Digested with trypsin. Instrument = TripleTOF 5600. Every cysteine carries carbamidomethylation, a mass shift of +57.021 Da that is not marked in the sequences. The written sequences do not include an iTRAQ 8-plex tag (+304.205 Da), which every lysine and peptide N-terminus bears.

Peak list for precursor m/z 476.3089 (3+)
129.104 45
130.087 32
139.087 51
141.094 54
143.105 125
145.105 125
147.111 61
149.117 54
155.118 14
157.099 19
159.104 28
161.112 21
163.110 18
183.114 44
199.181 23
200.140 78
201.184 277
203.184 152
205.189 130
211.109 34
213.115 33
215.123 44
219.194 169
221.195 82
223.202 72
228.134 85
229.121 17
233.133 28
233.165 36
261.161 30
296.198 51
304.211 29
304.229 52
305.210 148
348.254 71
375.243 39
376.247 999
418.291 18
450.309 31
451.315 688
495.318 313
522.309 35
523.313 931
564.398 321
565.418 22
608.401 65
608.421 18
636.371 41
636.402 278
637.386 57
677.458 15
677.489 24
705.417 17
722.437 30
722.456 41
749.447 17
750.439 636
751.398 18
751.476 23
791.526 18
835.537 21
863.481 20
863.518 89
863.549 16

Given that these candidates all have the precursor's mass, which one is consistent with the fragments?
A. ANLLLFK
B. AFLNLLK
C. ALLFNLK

(B)

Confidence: very high, 99%
Labelled peaks:
* 200.140 = int(LN-CO)
* 228.134 = int(LN)
* 305.210 = intact tag
* 348.254 = a1
* 376.247 = b1
* 451.315 = y1
* 495.318 = a2
* 523.313 = b2
* 564.398 = y2
* 608.401 = a3
* 636.402 = b3
* 677.489 = y3
* 750.439 = b4
* 791.526 = y4
* 863.518 = b5